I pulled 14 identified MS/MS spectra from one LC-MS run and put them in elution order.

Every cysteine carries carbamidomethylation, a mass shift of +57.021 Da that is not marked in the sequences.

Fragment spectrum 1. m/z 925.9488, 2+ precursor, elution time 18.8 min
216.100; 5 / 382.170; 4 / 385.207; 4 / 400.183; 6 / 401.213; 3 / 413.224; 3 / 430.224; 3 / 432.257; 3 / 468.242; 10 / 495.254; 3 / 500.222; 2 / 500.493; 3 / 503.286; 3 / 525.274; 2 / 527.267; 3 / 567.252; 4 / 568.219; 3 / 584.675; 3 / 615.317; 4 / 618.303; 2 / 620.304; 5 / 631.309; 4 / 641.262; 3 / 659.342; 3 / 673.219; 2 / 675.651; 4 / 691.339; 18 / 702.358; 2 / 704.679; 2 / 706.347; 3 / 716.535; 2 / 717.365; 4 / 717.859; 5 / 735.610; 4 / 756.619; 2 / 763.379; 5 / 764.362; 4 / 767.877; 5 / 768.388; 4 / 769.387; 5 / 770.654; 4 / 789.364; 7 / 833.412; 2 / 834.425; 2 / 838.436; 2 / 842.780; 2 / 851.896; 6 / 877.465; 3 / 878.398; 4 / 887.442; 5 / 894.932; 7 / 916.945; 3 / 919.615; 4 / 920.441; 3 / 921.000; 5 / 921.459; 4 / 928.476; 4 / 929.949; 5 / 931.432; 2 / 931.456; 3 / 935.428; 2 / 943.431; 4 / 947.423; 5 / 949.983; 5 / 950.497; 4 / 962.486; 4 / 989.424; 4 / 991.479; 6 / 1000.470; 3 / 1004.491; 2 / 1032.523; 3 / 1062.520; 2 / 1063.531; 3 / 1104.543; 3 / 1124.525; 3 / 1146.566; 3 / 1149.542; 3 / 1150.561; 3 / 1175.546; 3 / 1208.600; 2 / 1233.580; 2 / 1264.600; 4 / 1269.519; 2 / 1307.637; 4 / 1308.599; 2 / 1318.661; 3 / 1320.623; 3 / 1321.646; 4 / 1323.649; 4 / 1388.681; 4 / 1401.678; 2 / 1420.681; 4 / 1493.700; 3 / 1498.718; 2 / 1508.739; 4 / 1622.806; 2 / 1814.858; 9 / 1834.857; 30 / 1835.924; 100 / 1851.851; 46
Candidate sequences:
#1 SGATTLGGGSAASAAASTADAR (99%)
Chemical formula: C72H123N25O32; Bond coverage: 11 of 21; Measured neutral mass: 1849.883 Da
Identified fragments: 216.100 -> b3; 400.183 -> b5-H2O; 620.304 -> y6; 691.339 -> y7; 717.365 -> y17++; 767.877 -> y18++; 789.364 -> b10; 833.412 -> y9; 916.945 -> prec-H2O++; 920.441 -> y10; 931.456 -> b12; 991.479 -> y11; 1000.470 -> b13-H2O; 1062.520 -> y12; 1149.542 -> y13; 1320.623 -> y16; 1401.678 -> b18-H2O

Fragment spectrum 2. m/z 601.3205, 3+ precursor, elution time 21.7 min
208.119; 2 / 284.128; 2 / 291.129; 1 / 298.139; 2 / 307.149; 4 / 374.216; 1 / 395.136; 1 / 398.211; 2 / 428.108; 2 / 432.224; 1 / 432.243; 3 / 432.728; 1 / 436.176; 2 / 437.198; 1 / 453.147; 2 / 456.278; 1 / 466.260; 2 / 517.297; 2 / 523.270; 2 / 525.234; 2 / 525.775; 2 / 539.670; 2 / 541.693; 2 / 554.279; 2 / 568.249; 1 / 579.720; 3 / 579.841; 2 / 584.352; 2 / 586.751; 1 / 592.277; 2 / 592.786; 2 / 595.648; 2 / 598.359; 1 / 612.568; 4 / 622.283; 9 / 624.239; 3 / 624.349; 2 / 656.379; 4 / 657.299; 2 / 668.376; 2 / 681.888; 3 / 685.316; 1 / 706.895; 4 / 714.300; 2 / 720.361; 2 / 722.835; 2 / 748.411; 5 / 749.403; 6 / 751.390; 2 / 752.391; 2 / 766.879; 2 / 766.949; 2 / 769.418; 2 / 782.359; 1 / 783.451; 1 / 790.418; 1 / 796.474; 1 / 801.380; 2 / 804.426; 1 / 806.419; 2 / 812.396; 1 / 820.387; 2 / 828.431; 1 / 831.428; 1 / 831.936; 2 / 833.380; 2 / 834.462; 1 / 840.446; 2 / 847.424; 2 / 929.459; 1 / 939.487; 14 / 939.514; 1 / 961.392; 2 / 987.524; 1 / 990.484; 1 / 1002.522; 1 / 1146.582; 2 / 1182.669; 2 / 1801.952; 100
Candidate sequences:
#1 LRVESAPADLKVTDCK (90%)
Chemical formula: C76H132N22O26S; Bond coverage: 6 of 15; Measured neutral mass: 1800.940 Da
Identified fragments: 307.149 -> y2; 432.243 -> y7++; 595.648 -> prec-NH3+++; 622.283 -> y5; 656.379 -> b6; 681.888 -> b13-H2O++; 748.411 -> b14++; 766.879 -> y14++; 828.431 -> b15++; 939.487 -> b9; 1146.582 -> y10; 1801.952 -> prec

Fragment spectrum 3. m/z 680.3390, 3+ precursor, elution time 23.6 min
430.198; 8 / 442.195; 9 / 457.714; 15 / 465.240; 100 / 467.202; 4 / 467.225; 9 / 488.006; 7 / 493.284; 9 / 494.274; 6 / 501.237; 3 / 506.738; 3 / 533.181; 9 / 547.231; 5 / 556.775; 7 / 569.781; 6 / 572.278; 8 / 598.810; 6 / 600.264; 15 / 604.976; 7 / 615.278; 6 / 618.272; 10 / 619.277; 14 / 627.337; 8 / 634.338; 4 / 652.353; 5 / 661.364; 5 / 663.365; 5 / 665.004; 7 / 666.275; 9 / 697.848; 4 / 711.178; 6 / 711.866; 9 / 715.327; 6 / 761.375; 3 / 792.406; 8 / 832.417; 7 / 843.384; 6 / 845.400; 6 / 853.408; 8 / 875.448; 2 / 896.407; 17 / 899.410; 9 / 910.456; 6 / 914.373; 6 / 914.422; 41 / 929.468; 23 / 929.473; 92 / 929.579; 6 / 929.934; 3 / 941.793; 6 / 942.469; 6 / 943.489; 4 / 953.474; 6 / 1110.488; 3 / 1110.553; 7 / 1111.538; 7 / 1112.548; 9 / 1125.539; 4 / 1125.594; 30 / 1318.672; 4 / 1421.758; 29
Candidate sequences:
#1 ASAETSAPQAPVPAESQELR (90%)
Chemical formula: C85H139N25O33; Bond coverage: 8 of 19; Measured neutral mass: 2037.995 Da
Identified fragments: 442.195 -> b5-H2O; 465.240 -> y8++; 547.231 -> b6; 598.810 -> y11++; 600.264 -> b7-H2O; 618.272 -> b7; 715.327 -> b8; 761.375 -> y6; 832.417 -> y7; 843.384 -> b9; 896.407 -> b10-H2O; 914.422 -> b10; 929.468 -> y8; 1110.553 -> b12; 1125.594 -> y10; 1421.758 -> y13

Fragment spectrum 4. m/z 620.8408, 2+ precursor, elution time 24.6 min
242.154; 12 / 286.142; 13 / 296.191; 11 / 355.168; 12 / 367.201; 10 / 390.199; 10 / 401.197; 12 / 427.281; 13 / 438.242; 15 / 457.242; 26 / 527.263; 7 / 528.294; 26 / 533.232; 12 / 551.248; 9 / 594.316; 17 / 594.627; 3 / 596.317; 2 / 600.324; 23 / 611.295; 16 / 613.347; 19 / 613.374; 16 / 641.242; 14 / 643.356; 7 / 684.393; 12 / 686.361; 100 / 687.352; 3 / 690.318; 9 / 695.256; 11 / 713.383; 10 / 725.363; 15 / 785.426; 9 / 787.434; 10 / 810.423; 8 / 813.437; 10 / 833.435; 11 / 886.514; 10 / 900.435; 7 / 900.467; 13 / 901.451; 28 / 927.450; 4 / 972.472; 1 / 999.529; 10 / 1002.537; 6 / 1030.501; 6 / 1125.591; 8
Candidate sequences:
#1 GLAVDVSAPGQAR (99%)
Chemical formula: C52H89N17O18; Bond coverage: 6 of 12; Measured neutral mass: 1239.667 Da
Identified fragments: 242.154 -> b3; 286.142 -> AVD internal; 438.242 -> b5-H2O; 527.263 -> y11-NH3++; 528.294 -> y5; 686.361 -> y7; 713.383 -> b8; 785.426 -> y8; 810.423 -> b9; 900.467 -> y9; 999.529 -> y10

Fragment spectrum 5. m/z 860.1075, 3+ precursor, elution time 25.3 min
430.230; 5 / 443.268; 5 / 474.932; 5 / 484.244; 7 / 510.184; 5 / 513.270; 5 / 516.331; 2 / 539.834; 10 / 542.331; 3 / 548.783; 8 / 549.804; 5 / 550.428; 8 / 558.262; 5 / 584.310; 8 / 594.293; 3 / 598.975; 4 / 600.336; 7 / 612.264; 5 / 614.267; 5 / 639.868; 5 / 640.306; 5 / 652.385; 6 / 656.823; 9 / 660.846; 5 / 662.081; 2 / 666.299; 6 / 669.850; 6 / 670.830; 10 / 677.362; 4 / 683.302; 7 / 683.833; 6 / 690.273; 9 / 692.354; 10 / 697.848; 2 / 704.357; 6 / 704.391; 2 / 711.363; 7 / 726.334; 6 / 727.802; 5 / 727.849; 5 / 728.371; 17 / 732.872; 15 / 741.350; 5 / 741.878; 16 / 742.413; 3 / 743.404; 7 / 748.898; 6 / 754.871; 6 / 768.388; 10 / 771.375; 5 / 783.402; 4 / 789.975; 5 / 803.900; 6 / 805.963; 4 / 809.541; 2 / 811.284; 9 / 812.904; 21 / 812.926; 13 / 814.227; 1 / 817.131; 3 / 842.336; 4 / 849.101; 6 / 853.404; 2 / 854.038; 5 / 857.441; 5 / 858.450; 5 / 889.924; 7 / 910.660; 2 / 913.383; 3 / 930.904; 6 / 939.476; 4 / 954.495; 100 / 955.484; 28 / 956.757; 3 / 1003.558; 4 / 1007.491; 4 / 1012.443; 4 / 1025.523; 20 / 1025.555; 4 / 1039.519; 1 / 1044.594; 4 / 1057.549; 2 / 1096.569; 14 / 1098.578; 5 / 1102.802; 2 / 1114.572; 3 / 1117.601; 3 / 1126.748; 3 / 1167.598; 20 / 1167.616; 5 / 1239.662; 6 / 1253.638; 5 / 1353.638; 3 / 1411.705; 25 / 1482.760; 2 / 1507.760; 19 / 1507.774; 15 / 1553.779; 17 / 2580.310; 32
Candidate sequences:
#1 TKVAAETVAEGGPEAAAAPDGELQAPK (99%)
Chemical formula: C110H180N30O41; Bond coverage: 13 of 26; Measured neutral mass: 2577.301 Da
Identified fragments: 443.268 -> y4; 513.270 -> y10++; 548.783 -> y11++; 584.310 -> y12++; 600.336 -> b6; 670.830 -> b14++; 697.848 -> b15-NH3++; 732.872 -> y15++; 741.878 -> b16++; 742.413 -> y7; 768.388 -> b17-H2O++; 803.900 -> b18-H2O++; 812.904 -> b18++; 857.441 -> y8; 858.450 -> y8 isotope; 889.924 -> y19++; 939.476 -> y20++; 954.495 -> y9; 1025.523 -> y10; 1057.549 -> b11; 1096.569 -> y11; 1114.572 -> b12; 1167.598 -> y12; 1411.705 -> b15; 1482.760 -> b16; 1553.779 -> b17

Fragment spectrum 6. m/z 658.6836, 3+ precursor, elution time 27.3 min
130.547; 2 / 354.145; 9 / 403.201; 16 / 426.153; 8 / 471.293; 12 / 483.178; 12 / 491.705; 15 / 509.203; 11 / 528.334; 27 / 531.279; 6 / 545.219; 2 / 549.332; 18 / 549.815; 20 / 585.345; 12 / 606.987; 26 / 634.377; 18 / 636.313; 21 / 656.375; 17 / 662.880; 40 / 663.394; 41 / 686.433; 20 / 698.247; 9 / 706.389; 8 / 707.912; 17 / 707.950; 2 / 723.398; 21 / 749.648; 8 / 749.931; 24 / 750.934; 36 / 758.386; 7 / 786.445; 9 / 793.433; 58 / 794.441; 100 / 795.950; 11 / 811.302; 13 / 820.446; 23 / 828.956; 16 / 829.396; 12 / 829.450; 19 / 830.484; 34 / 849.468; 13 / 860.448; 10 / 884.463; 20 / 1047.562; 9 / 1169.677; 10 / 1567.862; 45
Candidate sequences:
#1 TSEASSSGVAPAVAVDTLRR (90%)
Chemical formula: C81H140N26O31; Bond coverage: 7 of 19; Measured neutral mass: 1973.029 Da
Identified fragments: 528.334 -> y4-NH3; 545.219 -> b6-H2O; 549.332 -> y10++; 634.377 -> y12++; 662.880 -> y13++; 749.931 -> y15++; 793.433 -> y16++; 820.446 -> y17-NH3++; 828.956 -> y17++; 830.484 -> y7; 884.463 -> y18-H2O++; 1567.862 -> y16-H2O

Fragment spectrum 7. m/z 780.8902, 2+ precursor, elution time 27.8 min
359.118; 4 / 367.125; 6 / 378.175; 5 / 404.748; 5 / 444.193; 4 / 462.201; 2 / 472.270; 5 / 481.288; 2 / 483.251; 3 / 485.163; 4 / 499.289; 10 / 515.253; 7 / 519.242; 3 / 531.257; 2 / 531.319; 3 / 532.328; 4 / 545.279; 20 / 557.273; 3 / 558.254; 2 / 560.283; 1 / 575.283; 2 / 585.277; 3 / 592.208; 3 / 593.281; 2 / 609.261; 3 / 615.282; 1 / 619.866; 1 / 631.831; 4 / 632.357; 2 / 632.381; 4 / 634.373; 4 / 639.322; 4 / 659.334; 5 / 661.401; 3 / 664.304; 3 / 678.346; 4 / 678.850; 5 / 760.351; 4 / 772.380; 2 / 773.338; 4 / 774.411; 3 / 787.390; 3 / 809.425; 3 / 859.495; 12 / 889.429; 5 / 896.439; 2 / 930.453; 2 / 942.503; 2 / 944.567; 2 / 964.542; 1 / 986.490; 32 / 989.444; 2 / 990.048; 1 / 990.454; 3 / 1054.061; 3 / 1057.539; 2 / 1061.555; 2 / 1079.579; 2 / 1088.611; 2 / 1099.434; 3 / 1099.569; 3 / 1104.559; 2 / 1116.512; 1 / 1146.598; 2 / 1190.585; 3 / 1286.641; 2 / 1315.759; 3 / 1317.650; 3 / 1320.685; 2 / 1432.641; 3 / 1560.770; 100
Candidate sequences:
#1 KDSMLPDDAAATLGR (90%)
Chemical formula: C64H109N19O24S; Bond coverage: 6 of 14; Measured neutral mass: 1559.766 Da
Identified fragments: 444.193 -> b4-H2O; 462.201 -> b4; 499.289 -> y5-H2O; 557.273 -> b5-H2O; 558.254 -> b11++; 575.283 -> b5; 659.334 -> y13++; 772.380 -> prec-NH3++; 774.411 -> y8; 889.429 -> y9; 986.490 -> y10; 1099.569 -> y11; 1317.650 -> y13; 1560.770 -> prec

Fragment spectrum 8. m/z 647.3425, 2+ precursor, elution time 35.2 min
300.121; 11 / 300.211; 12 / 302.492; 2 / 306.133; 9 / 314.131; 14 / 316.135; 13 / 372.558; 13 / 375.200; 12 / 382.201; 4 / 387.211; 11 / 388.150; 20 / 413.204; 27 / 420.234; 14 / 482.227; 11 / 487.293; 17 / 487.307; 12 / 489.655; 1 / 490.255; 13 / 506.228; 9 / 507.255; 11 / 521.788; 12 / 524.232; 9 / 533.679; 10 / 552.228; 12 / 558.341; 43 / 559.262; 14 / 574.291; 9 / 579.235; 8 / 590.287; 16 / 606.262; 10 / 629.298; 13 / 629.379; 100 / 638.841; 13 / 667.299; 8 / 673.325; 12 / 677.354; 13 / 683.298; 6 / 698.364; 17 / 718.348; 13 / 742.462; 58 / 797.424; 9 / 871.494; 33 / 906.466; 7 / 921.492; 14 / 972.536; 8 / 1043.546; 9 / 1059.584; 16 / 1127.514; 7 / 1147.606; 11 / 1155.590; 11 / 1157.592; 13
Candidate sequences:
#1 FSSTELAAALQR (99%)
Chemical formula: C56H92N16O19; Bond coverage: 7 of 11; Measured neutral mass: 1292.670 Da
Identified fragments: 487.293 -> y4; 521.788 -> y10-NH3++; 524.232 -> a5; 552.228 -> b5; 558.341 -> y5; 629.379 -> y6; 638.841 -> prec-NH3++; 718.348 -> b7-H2O; 742.462 -> y7; 871.494 -> y8; 972.536 -> y9; 1059.584 -> y10

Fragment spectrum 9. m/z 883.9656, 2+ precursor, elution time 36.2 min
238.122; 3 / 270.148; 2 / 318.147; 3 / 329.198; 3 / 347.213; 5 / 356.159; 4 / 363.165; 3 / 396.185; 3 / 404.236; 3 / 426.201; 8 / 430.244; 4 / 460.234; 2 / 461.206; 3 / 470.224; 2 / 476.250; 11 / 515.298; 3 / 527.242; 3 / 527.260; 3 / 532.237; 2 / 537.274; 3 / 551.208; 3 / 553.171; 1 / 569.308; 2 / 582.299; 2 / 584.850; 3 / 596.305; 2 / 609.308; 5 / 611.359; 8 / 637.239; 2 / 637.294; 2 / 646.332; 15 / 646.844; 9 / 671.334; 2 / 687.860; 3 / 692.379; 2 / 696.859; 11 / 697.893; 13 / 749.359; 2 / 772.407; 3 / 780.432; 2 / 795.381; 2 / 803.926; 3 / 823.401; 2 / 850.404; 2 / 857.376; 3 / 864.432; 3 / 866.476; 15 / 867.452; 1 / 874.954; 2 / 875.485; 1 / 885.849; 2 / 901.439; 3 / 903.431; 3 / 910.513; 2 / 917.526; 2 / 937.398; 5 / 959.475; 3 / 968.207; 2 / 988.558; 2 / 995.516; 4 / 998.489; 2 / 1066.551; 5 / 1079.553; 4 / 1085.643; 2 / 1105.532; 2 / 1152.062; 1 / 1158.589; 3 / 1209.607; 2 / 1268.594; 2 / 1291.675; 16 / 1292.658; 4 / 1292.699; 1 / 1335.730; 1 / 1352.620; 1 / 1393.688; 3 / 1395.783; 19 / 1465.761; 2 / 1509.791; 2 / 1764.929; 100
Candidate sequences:
#1 GFGLTPAGAEPSAPPLER (90%)
Chemical formula: C79H123N21O25; Bond coverage: 7 of 17; Measured neutral mass: 1765.917 Da
Identified fragments: 426.201 -> PAGAE internal; 476.250 -> b5; 611.359 -> y5; 646.332 -> y13++; 687.860 -> y14-H2O++; 696.859 -> y14++; 772.407 -> b9; 866.476 -> y8; 874.954 -> prec-H2O++; 901.439 -> b10; 995.516 -> y9; 998.489 -> b11; 1066.551 -> y10; 1291.675 -> y13

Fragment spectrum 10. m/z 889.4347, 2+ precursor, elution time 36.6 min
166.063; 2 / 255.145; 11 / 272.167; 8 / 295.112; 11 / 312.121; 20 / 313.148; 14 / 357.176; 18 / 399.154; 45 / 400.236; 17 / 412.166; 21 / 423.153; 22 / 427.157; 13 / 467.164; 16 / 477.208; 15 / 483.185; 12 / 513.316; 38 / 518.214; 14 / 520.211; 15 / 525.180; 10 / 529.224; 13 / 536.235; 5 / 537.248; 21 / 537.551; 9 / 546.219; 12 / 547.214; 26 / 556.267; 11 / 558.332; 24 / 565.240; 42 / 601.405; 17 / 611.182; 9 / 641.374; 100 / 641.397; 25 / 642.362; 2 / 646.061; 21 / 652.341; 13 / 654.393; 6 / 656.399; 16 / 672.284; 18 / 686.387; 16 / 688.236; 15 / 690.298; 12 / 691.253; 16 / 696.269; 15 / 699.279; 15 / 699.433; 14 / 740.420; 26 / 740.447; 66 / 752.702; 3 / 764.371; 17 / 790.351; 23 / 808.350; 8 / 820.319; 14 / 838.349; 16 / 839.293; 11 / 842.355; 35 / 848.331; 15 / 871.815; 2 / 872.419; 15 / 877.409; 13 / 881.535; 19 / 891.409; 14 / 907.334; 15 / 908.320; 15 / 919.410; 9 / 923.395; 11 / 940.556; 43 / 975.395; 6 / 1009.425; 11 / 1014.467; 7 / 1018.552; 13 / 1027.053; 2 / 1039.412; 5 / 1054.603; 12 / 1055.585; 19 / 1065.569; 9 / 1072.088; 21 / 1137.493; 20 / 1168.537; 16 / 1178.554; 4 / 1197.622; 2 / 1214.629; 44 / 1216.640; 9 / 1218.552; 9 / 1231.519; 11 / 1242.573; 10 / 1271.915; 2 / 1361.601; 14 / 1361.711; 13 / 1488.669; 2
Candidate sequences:
#1 EAESFCNSLVQLQPR (99%)
Chemical formula: C75H120N22O26S; Bond coverage: 9 of 14; Measured neutral mass: 1776.855 Da
Identified fragments: 255.145 -> y2-NH3; 272.167 -> y2; 312.121 -> b3-H2O; 399.154 -> b4-H2O; 400.236 -> y3; 513.316 -> y4; 546.219 -> b5-H2O; 641.374 -> y5; 740.447 -> y6; 907.334 -> b8-H2O; 908.320 -> b8-NH3; 940.556 -> y8; 1054.603 -> y9; 1137.493 -> b10; 1197.622 -> y10-NH3; 1214.629 -> y10; 1361.601 -> b12-NH3; 1361.711 -> y11; 1488.669 -> b13-H2O

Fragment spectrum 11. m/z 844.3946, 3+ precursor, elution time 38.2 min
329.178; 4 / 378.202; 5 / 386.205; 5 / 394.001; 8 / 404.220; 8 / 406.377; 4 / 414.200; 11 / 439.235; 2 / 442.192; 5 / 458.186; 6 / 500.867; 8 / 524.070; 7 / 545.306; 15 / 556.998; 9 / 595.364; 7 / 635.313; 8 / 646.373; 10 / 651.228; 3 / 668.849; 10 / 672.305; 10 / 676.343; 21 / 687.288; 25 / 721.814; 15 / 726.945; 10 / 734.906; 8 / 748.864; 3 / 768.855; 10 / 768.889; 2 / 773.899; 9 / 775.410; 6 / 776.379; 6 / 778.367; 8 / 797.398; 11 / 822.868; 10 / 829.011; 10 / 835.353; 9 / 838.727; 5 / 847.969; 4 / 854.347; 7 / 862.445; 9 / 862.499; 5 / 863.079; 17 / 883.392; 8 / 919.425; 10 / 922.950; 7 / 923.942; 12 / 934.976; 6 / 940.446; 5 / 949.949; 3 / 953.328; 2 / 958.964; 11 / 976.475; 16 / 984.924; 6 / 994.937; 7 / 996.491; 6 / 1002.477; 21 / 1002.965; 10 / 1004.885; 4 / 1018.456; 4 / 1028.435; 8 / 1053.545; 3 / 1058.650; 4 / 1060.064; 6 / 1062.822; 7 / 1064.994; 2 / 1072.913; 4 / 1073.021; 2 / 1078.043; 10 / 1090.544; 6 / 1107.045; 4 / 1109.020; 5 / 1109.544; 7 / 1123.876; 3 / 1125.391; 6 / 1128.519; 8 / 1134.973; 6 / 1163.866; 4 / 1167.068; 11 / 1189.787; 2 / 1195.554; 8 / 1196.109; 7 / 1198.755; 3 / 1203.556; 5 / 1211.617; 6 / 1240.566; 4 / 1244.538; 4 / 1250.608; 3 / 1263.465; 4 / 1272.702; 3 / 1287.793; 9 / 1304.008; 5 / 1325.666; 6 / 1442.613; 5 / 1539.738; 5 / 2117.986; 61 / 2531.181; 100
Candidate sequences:
#1 AAGDVDSAGGRDGGGPTLDSVMGEALR (90%)
Chemical formula: C101H167N33O41S; Bond coverage: 8 of 26; Measured neutral mass: 2530.162 Da
Identified fragments: 386.205 -> a5; 414.200 -> b5; 545.306 -> y5; 676.343 -> y6; 687.288 -> b8; 768.855 -> b18-H2O++; 775.410 -> y7; 838.727 -> prec-NH3+++; 862.445 -> y8; 919.425 -> b21-H2O++; 922.950 -> y19++; 949.949 -> y20-NH3++; 984.924 -> b22-H2O++; 1090.544 -> y10; 1109.020 -> y23++; 2117.986 -> y22; 2531.181 -> prec

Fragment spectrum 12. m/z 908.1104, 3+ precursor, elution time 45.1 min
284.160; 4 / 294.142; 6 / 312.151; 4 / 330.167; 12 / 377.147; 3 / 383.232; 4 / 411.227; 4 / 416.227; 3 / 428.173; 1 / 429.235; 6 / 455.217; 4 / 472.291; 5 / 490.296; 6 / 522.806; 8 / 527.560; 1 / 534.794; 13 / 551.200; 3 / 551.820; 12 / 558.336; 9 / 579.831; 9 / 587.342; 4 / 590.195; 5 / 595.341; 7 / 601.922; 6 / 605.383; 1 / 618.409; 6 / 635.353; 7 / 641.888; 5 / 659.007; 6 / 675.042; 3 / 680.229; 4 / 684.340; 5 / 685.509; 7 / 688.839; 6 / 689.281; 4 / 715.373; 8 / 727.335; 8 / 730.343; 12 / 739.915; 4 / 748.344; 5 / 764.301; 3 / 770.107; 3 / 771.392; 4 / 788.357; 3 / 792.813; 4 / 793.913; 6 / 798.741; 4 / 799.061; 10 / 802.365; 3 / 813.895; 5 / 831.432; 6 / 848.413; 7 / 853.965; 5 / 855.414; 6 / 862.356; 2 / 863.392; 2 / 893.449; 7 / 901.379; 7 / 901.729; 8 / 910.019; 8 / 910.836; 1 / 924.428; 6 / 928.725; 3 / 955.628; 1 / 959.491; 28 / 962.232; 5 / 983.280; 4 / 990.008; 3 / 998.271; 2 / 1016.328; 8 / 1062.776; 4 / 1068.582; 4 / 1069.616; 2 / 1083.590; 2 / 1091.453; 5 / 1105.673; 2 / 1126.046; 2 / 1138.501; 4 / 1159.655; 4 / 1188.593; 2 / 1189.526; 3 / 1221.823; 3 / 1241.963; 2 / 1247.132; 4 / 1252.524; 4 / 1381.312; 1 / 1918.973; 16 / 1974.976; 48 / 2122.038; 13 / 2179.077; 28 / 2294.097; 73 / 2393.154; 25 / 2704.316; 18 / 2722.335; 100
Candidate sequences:
#1 ETVVDGFGPDDDFVAGGPTDIKPVFK (90%)
Chemical formula: C124H184N28O41; Bond coverage: 10 of 25; Measured neutral mass: 2721.309 Da
Identified fragments: 312.151 -> b3-H2O; 330.167 -> b3; 377.147 -> DGFG internal; 411.227 -> b4-H2O; 429.235 -> b4; 472.291 -> y4-H2O; 490.296 -> y4; 522.806 -> y9++; 579.831 -> y11++; 618.409 -> y5; 689.281 -> PDDDFV internal; 730.343 -> b7-H2O; 748.344 -> b7; 959.491 -> y18++; 1188.593 -> y23-NH3++; 1974.976 -> y19; 2122.038 -> y20; 2179.077 -> y21; 2294.097 -> y22; 2393.154 -> y23; 2722.335 -> prec

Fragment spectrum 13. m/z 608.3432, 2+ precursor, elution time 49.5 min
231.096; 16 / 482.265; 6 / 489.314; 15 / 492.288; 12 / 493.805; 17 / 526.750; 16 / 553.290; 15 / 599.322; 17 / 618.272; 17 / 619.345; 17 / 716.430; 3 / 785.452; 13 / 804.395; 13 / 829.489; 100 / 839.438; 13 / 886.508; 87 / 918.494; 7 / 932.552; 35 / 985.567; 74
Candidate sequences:
#1 TEVGPLMDLLK (90%)
Chemical formula: C54H94N12O17S; Bond coverage: 4 of 10; Measured neutral mass: 1214.672 Da
Identified fragments: 231.096 -> b2; 599.322 -> prec-H2O++; 619.345 -> y5; 829.489 -> y7; 886.508 -> y8; 985.567 -> y9

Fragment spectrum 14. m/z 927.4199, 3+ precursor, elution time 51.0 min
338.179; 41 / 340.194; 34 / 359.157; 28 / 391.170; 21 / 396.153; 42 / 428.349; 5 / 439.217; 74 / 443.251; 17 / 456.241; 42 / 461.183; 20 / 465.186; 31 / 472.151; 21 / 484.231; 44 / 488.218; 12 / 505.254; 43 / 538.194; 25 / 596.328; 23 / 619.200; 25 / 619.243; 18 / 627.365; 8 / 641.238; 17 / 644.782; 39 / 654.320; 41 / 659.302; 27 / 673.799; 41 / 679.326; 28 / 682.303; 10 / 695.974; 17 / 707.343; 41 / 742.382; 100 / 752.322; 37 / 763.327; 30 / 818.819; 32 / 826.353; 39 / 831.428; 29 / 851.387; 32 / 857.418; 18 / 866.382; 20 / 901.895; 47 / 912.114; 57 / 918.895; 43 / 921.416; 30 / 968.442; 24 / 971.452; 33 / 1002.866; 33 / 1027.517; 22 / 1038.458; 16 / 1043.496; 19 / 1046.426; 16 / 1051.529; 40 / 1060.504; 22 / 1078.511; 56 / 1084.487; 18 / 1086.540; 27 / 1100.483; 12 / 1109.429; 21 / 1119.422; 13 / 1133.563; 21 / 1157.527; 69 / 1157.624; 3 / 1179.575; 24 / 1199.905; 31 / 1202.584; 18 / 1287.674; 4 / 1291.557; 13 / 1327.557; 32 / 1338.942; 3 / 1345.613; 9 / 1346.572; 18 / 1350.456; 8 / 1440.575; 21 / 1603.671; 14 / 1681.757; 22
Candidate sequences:
#1 QVLDMYTQVVEEGMGDQDFASVYR (90%)
Chemical formula: C120H182N30O42S2; Bond coverage: 10 of 23; Measured neutral mass: 2779.238 Da
Identified fragments: 338.179 -> y2; 396.153 -> MYT internal; 439.217 -> b4-NH3; 456.241 -> b4; 484.231 -> y8-H2O++; 644.782 -> y11++; 742.382 -> y6; 851.387 -> b7; 857.418 -> y7; 921.416 -> prec-H2O+++; 968.442 -> y8-NH3; 1060.504 -> b9-H2O; 1078.511 -> b9; 1100.483 -> y9; 1157.527 -> y10; 1327.557 -> y12-H2O; 1603.671 -> y14

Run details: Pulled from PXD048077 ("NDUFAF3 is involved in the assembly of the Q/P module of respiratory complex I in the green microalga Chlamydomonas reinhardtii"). Organism of origin: Chlamydomonas reinhardtii. Recorded for this sample: material: purified mitochondria; extract: immunoprecipitation eluate. Protein digestion was performed with trypsin. The instrument was Q Exactive.